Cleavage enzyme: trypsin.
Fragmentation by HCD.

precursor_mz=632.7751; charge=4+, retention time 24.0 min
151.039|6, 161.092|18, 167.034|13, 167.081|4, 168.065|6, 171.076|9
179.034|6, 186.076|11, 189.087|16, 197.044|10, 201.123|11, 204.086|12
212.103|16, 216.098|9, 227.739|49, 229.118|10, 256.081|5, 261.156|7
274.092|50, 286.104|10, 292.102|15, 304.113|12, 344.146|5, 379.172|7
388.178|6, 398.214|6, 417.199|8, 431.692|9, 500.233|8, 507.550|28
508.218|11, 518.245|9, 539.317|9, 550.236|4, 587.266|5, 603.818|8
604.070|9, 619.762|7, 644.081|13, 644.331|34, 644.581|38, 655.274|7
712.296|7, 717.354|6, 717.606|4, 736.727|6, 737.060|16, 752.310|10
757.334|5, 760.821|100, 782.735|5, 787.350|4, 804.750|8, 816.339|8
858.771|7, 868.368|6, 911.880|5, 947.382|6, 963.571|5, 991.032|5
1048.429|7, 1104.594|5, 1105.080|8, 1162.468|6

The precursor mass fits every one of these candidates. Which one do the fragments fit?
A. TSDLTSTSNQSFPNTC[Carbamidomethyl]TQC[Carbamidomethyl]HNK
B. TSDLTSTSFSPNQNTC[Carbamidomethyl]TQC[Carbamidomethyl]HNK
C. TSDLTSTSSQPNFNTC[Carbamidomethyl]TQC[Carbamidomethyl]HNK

C, that is, TSDLTSTSSQPNFNTC[Carbamidomethyl]TQC[Carbamidomethyl]HNK. Matched ions (b and y): 12 for A, 12 for B and 17 for C.

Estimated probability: 99%
Fragment ions: y2 +NK 261.156 | y3 +H 398.214 | y6 +TQC[Carbamidomethyl] 787.350 | y7 +C[Carbamidomethyl] 947.382 | y8 +T 1048.429 | y9 +N 1162.468 | y10 2+ +F 655.274 | y11 2+ +N 712.296 | y12 2+ +P 760.821 | y12 3+ 507.550 | y13 3+ +Q 550.236 | y14 2+ +S 868.368 | y15 2+ +S 911.880 | b2 +TS 189.087 | b3 +D 304.113 | b4 +L 417.199 | b5 +T 518.245 | y12-NH3 2+ 752.310 | y13-NH3 2+ 816.339 | b2-H2O 171.076 | b3-H2O 286.104 | b5-H2O 500.233 | b6-H2O 587.266 | a2 161.092